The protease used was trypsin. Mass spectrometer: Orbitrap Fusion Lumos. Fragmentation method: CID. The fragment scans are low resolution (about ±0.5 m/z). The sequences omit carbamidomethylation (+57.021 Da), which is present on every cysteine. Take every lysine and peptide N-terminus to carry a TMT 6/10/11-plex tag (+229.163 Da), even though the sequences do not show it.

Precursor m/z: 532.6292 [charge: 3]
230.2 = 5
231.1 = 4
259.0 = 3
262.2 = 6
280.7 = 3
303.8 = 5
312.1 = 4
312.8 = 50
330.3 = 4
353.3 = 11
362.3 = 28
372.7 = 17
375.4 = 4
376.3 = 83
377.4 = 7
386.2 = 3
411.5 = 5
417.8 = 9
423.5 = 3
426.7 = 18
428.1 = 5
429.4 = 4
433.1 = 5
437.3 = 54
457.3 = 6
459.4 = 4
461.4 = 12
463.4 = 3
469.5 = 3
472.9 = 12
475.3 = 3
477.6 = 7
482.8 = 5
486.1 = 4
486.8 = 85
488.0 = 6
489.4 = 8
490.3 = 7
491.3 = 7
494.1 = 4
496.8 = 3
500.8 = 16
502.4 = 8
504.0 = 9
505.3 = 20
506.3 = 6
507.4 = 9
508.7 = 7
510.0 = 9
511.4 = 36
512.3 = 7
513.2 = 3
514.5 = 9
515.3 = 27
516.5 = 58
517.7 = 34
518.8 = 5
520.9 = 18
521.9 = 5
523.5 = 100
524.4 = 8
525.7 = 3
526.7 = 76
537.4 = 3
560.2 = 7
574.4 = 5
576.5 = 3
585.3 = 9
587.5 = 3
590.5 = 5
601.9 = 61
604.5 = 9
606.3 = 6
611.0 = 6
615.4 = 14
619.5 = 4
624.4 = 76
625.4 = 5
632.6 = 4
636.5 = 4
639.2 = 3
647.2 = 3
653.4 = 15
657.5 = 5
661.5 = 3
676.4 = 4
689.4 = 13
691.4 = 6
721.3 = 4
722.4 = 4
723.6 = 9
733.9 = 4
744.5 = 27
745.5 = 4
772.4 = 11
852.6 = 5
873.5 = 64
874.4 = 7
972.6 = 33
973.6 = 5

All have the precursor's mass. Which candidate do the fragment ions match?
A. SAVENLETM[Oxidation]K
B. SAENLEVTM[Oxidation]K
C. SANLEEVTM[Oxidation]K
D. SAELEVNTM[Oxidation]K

C

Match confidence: almost certain, 99%
Ion assignments: y3++ 312.8, y4++ 362.3, b5++ 372.7, y1 376.3, y1 iso1 377.4, y5-H2O++ 417.8, y5++ 426.7, b6++ 437.3, b7++ 486.8, b3 502.4, y2-H2O 505.3, y2-H2O iso1 506.3, y2 523.5, y2 iso1 524.4, prec-H2O+++ 526.7, b9-H2O++ 601.9, y3-H2O 606.3, b4 615.4, y3 624.4, y3 iso1 625.4, y4 723.6, b5 744.5, b5 iso1 745.5, y5 852.6, b6 873.5, b6 iso1 874.4, b7 972.6, b7 iso1 973.6